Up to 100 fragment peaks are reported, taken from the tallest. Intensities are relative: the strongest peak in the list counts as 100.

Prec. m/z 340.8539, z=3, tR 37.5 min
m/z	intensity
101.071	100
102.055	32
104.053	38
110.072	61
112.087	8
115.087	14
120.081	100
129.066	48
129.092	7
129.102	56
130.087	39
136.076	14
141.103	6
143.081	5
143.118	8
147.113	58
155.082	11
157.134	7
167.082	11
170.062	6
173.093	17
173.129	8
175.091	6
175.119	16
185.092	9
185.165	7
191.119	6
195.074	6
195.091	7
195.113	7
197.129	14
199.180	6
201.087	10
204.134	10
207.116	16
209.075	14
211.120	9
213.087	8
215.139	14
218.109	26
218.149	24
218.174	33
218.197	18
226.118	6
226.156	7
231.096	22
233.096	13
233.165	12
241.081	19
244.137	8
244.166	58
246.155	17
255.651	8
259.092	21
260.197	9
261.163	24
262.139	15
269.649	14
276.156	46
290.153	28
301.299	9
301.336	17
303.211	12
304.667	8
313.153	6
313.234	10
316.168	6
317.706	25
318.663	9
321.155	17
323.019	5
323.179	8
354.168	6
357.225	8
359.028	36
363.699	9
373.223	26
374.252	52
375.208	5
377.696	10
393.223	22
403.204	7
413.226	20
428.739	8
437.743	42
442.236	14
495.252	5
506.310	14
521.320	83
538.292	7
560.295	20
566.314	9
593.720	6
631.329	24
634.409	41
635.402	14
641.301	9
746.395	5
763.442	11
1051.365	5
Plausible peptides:
#1 GAEELFARK (0.99)
PTMs: none | Calculated mass: 1019.5400 Da | Backbone bonds with an ion: 7 of 8 | Precursor neutral mass: 1019.540 Da | Stretches of unproven order: G1-A2
Peak identities: 147.11 y1, 303.21 y2, 374.25 y3, 521.32 y4, 261.16 y4(2+), 634.41 y5, 317.71 y5(2+), 763.44 y6, 129.07 b2, 129.10 y1-18, 130.09 y1-17, 357.23 y3-17, 373.22 y6-18(2+), 437.74 y7-18(2+), 101.07 a2, 102.06 immonium E, 112.09 immonium R-17, 120.08 immonium F

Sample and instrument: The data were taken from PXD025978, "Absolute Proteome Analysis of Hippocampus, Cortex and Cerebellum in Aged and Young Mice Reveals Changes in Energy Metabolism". Sample origin: Mus musculus. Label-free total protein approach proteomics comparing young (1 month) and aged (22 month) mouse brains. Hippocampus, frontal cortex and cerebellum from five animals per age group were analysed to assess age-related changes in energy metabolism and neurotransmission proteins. Sample conditions: strain: C57BL/10J; extract: SDS lysate, MED FASP LysC and trypsin digest. The peptides come from proteins digested with trypsin. Spectra from Q Exactive HF, fragmentation method HCD.